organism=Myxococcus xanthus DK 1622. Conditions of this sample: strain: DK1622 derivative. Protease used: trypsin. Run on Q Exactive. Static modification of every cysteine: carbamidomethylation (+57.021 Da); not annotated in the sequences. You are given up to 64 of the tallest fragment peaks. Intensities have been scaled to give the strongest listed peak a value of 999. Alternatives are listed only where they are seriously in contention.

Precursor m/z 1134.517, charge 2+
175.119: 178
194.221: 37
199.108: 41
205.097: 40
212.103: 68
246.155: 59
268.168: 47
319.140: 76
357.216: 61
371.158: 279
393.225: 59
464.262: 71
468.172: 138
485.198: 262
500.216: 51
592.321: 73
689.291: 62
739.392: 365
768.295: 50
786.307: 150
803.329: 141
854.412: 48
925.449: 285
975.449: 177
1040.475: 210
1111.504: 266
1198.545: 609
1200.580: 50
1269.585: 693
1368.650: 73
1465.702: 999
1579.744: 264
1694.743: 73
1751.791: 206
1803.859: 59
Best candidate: FGNPTGDNPVASADADFQAFAR
How sure: very high, 99%
Backbone bonds with an ion: 18 of 21
Source protein: Outer membrane protein beta-barrel domain-containing protein (MXAN_5809, Q1D077)
Location: 34-55
Measured neutral mass: 2267.019 Da
Peak annotations: 175.119 (y1), 199.108 (int(PT)), 205.097 (b2), 212.103 (int(NP)), 246.155 (y2), 319.140 (b3), 393.225 (y3), 464.262 (y4), 485.198 (int(PTGDN)), 500.216 (b5-NH3), 592.321 (y5), 689.291 (b7), 739.392 (y6), 786.307 (b8-NH3), 803.329 (b8), 854.412 (y7), 925.449 (y8), 975.449 (y19++), 1040.475 (y9), 1111.504 (y10), 1198.545 (y11), 1269.585 (y12), 1368.650 (y13), 1465.702 (y14), 1579.744 (y15), 1751.791 (y17)